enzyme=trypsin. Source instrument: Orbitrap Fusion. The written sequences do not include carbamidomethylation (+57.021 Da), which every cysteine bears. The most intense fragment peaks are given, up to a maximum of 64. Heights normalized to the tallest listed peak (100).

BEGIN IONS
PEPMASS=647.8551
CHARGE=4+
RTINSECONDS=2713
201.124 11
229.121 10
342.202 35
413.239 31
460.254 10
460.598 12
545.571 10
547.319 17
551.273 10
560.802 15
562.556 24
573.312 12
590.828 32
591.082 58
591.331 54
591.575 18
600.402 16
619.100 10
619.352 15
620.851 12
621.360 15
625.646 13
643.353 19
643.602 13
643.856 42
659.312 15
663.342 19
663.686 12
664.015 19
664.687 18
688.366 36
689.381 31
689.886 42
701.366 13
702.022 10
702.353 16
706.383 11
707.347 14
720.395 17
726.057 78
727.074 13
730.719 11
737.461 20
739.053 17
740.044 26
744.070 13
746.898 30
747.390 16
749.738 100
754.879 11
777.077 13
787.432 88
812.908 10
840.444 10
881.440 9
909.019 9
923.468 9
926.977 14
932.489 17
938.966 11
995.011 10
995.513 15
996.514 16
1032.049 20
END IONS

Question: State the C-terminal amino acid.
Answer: K = lysine.

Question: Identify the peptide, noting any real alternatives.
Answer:
#1 DLLALAKEEIDHFEQVHNIIIK (very strong)

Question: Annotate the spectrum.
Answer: 600.402 y5, 737.461 y6 +H, 547.319 y9++ +EQV, 620.851 y10++ +F, 689.381 y11++ +H, 746.898 y12++ +D, 932.489 y15++ +EEI, 996.514 y16++ +K, 664.687 y16+++, 1032.049 y17++ +A, 688.366 y17+++, 726.057 y18+++ +L, 749.738 y19+++ +A, 562.556 y19++++, 787.432 y20+++ +L, 590.828 y20++++, 619.100 y21++++ +L, 229.121 b2 +DL, 342.202 b3 +L, 413.239 b4 +A, 812.908 b14++, 995.011 b17++ +QVH, 777.077 b20+++ +NII, 923.468 y15-H2O++, 201.124 a2, 643.353 p-H2O++++, 643.602 p-NH3++++, 591.082 y20++++ isotope, 591.331 y20++++ 2nd isotope, 619.352 y21++++ isotope, 689.886 y11++ isotope, 995.513 b17++ isotope